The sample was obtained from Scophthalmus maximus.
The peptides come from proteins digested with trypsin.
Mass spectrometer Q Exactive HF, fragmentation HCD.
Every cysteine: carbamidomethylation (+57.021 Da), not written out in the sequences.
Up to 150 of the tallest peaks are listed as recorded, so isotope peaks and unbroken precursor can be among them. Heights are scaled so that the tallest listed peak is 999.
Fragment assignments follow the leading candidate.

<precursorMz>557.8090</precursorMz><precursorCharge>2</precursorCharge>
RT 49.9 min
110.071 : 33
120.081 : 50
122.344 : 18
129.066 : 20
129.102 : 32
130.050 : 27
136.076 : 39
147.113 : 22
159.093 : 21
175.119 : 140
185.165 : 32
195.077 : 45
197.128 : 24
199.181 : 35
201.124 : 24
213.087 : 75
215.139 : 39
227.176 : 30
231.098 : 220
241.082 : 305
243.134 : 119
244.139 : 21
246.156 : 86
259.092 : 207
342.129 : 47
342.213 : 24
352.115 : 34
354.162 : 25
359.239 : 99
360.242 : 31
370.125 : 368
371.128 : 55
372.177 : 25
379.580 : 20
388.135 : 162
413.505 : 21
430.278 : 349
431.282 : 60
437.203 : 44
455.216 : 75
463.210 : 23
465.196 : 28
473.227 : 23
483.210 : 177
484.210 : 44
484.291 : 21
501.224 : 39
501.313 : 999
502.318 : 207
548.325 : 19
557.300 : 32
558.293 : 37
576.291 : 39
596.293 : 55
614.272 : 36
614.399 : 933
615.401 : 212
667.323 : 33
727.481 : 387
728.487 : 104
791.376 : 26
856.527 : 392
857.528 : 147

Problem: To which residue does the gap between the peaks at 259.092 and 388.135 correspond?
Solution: Difference 129.043, in line with glutamate (E) (residue mass 129.043).

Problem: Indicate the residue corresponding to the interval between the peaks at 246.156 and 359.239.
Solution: The separation is 113.083, consistent with leucine or isoleucine (L/I) at residue mass 113.084.

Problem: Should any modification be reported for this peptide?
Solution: None.

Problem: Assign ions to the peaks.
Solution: {"175.119": "y1", "246.156": "y2", "359.239": "y3", "430.278": "y4", "501.313": "y5", "614.399": "y6", "727.481": "y7", "856.527": "y8", "259.092": "b2", "388.135": "b3", "501.224": "b4", "342.213": "y3-NH3", "484.291": "y5-NH3", "241.082": "b2-H2O", "370.125": "b3-H2O", "483.210": "b4-H2O", "596.293": "b5-H2O", "231.098": "a2", "473.227": "a4", "199.181": "int LL-CO", "215.139": "int EL-CO", "227.176": "int LL", "243.134": "int EL", "372.177": "int EEL", "244.139": "int EL isotope", "360.242": "y3 isotope", "371.128": "b3-H2O isotope", "431.282": "y4 isotope", "484.210": "b4-H2O isotope", "502.318": "y5 isotope", "615.401": "y6 isotope", "728.487": "y7 isotope", "857.528": "y8 isotope"}

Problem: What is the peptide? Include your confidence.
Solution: EEELLAALAR [99%]

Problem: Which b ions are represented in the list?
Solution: b2, b3 and b4.